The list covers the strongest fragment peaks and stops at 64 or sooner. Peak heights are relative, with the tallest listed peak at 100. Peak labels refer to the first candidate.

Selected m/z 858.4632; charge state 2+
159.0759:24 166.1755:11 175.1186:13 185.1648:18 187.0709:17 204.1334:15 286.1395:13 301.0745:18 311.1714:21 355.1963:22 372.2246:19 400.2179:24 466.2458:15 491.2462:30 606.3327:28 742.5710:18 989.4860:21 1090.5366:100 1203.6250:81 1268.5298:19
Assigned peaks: {"159.0759": "b2", "187.0709": "int. EG", "204.1334": "y2", "372.2246": "a5", "400.2179": "b5", "491.2462": "y5", "989.4860": "y10", "1090.5366": "y11", "1203.6250": "y12"}
Interpretation: ASAGLLITEGAQISAEGK
Conf.: 90%
Other contenders: none close
Mods: none | Formula: C73H126N20O27 | Mass error: +1.0 ppm | Share of listed intensity explained: 63% | Neutral mass: 1714.912 Da | Stretches of unproven order: A1-S2, A3-L5, E9-I13, S14-E16, G17-K18

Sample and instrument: Species in the dataset: Alteromonas macleodii and Ruegeria pomeroyi DSS-3. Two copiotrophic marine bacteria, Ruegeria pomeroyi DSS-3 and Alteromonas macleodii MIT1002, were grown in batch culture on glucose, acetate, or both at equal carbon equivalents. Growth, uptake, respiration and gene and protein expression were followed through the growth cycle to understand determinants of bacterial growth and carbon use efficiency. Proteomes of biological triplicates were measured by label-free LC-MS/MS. Conditions of this sample: strain: DSS-3; material: cells; medium: acetate. enzyme=trypsin. Spectra from Orbitrap Fusion.